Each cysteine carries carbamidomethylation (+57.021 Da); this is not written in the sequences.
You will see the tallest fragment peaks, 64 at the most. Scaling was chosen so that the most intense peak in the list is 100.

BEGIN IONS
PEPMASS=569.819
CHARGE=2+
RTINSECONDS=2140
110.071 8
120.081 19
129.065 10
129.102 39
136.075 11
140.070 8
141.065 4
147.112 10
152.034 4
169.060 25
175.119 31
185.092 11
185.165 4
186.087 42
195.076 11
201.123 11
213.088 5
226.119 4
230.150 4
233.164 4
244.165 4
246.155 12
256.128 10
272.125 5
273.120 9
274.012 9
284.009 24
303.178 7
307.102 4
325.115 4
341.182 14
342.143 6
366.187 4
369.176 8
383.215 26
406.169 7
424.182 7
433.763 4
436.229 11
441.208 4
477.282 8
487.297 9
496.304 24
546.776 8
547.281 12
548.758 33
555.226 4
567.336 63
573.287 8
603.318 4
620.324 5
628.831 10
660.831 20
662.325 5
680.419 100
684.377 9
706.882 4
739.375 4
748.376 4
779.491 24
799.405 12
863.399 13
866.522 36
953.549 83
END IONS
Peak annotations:
- 175.12: y1
- 246.16: y2
- 383.22: y3
- 496.30: y4
- 567.34: y5
- 680.42: y6
- 779.49: y7
- 866.52: y8
- 433.76: y8²⁺
- 953.55: y9
- 477.28: y9²⁺
- 186.09: b2
- 273.12: b3
- 366.19: y3-NH3
- 169.06: b2-NH3
- 342.14: b4-H2O
- 441.21: b5-H2O
- 110.07: imm H
Ranked matches:
1. GQSSVLAIHAR (0.99)
Modified residues: none
Molecular formula: C48H83N17O15
Calculated monoisotopic mass: 1137.6255 Da
Explained intensity: 54%
Source protein: Zinc finger protein 768 (ZNF768, Q9H5H4)
Residues: 439-449
Order taken from the database: G1-Q2

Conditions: The sample under study is from Homo sapiens. Fragmentation method: HCD.